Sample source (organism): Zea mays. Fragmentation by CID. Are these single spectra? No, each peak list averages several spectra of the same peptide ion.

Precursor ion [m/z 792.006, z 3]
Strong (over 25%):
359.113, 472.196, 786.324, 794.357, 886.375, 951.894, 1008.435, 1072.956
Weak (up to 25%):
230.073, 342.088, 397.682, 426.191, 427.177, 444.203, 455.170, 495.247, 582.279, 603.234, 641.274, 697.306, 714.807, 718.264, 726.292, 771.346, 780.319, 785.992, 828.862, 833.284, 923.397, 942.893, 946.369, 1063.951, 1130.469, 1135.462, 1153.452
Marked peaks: 951.894 -> y16^2; 359.113 -> b3; 1008.435 -> y17^2; 794.357 -> y7; 1072.956 -> y18^2; 472.196 -> b4; 886.375 -> y15^2; 786.324 -> prec-NH3^3; 230.073 -> b2; 397.682 -> y7^2; 785.992 -> prec-H2O^3; 828.862 -> y14^2; 1130.469 -> y19^2; 641.274 -> y11^2; 714.807 -> y12^2; 603.234 -> b5; 582.279 -> y5; 697.306 -> y6; 923.397 -> y8; 342.088 -> b3-NH3; 455.170 -> b4-NH3; 1063.951 -> y18-H2O^2; 771.346 -> y13^2; 726.292 -> b12^2; 1153.452 -> y10; 444.203 -> a4; 718.264 -> b6; 833.284 -> b7; 946.369 -> b8; 942.893 -> y16-H2O^2; 495.247 -> y4
Ranked matches:
1. NDEIMDDLFKDDEPDSYANK | 0.99
Mods: none | Chemical formula: C100H148N24O41S | Monoisotopic mass: 2372.9955 Da | Share of listed intensity explained: 95% | Bonds covered: 15 of 19 | Order taken from the database: Y17-K20